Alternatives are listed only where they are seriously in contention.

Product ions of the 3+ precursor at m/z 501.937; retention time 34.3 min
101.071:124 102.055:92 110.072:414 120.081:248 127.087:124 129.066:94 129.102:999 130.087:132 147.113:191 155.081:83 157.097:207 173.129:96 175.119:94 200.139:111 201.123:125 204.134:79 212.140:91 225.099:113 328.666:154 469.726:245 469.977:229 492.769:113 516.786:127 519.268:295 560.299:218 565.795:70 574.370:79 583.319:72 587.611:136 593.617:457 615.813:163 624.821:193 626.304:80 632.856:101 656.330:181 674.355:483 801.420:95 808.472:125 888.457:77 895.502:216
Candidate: GVVESHSSFGTLRK (very strong, 99%)
Molecular formula: C65H106N20O21; Theoretical neutral mass: 1502.7841 Da; Share of listed intensity explained: 56%; Backbone bonds with an ion: 8 of 13; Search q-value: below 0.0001; Protein match: Gasdermin-E (Gsdme, Q9Z2D3); Location: 107-120; Protein's organism: Mus musculus; Measured neutral mass: 1502.789 Da; Residues whose order the peaks leave open: G1-V2, S8-F9, G10-R13
Peak assignments: 129.102 -> a2; 674.355 -> y12²⁺; 110.072 -> H immonium; 120.081 -> F immonium; 560.299 -> y10²⁺; 895.502 -> y8; 157.097 -> b2; 624.821 -> y11²⁺; 147.113 -> y1; 615.813 -> y11-H2O²⁺; 130.087 -> y1-NH3; 516.786 -> y9²⁺; 808.472 -> y7; 225.099 -> int(SH); 200.139 -> y3-NH3²⁺; 102.055 -> E immonium; 574.370 -> y5

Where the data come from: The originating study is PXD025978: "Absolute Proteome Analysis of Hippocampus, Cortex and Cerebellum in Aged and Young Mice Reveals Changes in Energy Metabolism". Material from Mus musculus was analysed. Enzyme used for proteolysis: trypsin. Setup: Q Exactive HF, HCD.